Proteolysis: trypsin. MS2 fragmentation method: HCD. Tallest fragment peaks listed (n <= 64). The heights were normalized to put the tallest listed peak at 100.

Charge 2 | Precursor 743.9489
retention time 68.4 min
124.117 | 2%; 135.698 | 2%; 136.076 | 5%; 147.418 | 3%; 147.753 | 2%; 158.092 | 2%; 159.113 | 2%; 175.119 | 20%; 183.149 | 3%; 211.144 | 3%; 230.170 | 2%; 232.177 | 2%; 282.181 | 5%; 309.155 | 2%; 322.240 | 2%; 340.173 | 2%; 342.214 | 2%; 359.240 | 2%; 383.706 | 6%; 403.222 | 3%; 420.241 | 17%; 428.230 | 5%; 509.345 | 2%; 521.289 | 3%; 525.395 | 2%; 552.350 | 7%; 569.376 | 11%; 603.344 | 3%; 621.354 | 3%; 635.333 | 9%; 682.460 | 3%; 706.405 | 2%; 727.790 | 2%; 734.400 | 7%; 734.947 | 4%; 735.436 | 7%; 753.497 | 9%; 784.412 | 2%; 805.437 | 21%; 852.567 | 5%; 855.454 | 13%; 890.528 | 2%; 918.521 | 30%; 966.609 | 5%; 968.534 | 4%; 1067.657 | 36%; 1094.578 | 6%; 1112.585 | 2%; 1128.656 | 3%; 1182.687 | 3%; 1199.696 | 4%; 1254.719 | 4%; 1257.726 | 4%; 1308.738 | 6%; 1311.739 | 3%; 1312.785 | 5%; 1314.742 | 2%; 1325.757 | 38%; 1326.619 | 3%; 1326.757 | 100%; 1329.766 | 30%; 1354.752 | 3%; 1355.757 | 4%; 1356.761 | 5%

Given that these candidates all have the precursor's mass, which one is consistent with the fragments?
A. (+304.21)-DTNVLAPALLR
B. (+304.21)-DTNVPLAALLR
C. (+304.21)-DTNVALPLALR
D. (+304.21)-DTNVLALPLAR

Selected: C, (+304.21)-DTNVALPLALR.

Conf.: secure, 99%
What each peak is:
158.092	y1-17
175.119	y1
183.149	internal LP-28
211.144	internal LP
282.181	internal ALP
342.214	y3-17
359.240	y3
420.241	b1
521.289	b2
552.350	y5-17
569.376	y5
635.333	b3
682.460	y6
706.405	a4
734.400	b4
734.947	p-18(2+)
735.436	p-17(2+)
753.497	y7
805.437	b5
852.567	y8
890.528	a6
918.521	b6
966.609	y9
1067.657	y10
1128.656	b8
1199.696	b9
1312.785	b10